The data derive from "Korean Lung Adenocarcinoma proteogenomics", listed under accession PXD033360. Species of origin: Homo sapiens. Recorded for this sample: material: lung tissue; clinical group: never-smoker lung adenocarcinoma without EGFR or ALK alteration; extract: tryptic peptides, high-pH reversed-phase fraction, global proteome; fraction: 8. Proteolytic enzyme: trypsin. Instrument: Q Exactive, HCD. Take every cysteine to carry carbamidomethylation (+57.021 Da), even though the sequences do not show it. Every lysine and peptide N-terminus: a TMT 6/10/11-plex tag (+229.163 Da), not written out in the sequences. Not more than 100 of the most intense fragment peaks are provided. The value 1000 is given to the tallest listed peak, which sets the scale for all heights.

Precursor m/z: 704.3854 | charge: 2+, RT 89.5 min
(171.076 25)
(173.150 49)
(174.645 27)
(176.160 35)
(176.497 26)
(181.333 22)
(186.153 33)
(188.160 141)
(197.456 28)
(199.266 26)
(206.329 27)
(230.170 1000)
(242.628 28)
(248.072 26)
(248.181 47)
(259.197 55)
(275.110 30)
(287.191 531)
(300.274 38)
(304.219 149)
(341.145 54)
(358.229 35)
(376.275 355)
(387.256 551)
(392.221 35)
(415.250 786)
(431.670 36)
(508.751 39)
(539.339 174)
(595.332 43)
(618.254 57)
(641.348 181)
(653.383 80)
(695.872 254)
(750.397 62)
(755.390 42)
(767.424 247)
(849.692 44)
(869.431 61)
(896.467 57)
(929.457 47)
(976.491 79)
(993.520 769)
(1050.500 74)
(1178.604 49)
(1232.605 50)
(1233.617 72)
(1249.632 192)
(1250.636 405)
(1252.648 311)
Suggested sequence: GQPENNYK (0.99)
Formula: C56[13C]8H100N14[15N]2O19; Precursor mass error: +0.2 ppm; Explained intensity: 71%; Bonds covered: 7 of 7; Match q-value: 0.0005; Observed mass: 1406.756 Da; Cleavage: one end was not made by the enzyme; Residues whose order the peaks leave open: none
Assigned peaks: 376.275 = y1, 539.339 = y2, 653.383 = y3, 767.424 = y4, 896.467 = y5, 993.520 = y6, 287.191 = b1, 415.250 = b2, 641.348 = b4, 755.390 = b5, 869.431 = b6, 750.397 = y4-NH3, 976.491 = y6-NH3, 259.197 = a1, 387.256 = a2, 695.872 = prec-NH3++, 341.145 = PEN internal, 618.254 = PENNY internal, 230.170 = whole tag